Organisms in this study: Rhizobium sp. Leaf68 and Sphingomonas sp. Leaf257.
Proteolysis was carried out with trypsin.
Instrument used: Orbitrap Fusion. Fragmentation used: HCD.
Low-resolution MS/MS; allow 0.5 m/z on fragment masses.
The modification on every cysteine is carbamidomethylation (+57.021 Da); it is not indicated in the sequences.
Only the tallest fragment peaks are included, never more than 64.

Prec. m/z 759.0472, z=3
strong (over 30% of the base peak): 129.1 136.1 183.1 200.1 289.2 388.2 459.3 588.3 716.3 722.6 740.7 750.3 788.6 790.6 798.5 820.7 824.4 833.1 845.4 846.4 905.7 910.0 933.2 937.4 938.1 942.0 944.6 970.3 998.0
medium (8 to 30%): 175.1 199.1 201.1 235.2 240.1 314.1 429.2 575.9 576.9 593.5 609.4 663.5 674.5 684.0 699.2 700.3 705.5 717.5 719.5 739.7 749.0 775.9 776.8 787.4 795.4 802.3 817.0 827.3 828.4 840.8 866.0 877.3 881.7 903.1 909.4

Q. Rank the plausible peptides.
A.
- LLSLNQAPDTDYVEQEAVNR 99%

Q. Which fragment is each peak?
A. 175.1 y1, 289.2 y2, 388.2 y3, 459.3 y4, 588.3 y5, 716.3 y6, 845.4 y7, 314.1 b3, 575.9 b11-H2O++, 199.1 a2, 944.6 y8 or b17++, 136.1 imm. Y, 717.5 y6 iso1, 846.4 y7 iso1

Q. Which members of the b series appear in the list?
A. b3.